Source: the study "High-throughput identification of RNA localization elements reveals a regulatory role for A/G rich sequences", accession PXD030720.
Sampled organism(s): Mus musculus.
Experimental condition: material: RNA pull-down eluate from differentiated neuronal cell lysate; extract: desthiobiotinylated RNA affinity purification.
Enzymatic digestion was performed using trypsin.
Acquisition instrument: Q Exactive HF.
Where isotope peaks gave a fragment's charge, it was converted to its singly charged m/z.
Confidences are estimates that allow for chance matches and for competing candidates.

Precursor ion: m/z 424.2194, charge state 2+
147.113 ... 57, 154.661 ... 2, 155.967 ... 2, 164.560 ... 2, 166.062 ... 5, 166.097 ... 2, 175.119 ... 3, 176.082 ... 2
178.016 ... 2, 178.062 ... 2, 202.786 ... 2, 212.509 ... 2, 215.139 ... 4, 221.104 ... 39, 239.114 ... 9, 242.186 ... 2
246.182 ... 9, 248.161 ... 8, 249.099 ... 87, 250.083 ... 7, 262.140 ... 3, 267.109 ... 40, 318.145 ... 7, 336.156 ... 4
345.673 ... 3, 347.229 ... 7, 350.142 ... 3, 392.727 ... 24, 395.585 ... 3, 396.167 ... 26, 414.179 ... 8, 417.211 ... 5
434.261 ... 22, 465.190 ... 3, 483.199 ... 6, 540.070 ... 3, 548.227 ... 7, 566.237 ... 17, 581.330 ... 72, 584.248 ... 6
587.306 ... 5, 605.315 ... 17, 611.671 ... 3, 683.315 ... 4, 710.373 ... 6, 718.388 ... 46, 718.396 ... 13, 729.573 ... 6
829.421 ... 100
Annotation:
y1 +K: 147.113
y2 +V: 246.182
y3 +T: 347.229
y4 +S: 434.261
y5 +F: 581.330
y6 +H: 718.388
b2 +EH: 267.109
b3 +F: 414.179
b2-H2O: 249.099
b3-H2O: 396.167
b4-H2O: 483.199
b5-H2O: 584.248
b6-H2O: 683.315
a2: 239.114
int FST-H2O: 318.145
int FST: 336.156
Best match: EHFSTVK
Probability: 99%
Mods: none | Elemental formula: C38H58N10O12 | Calculated monoisotopic mass: 846.4236 Da | Precursor error: +0.8 ppm | Protein: Translin (Tsn, Q62348) | Organism: Mus musculus | Measured neutral mass: 846.424 Da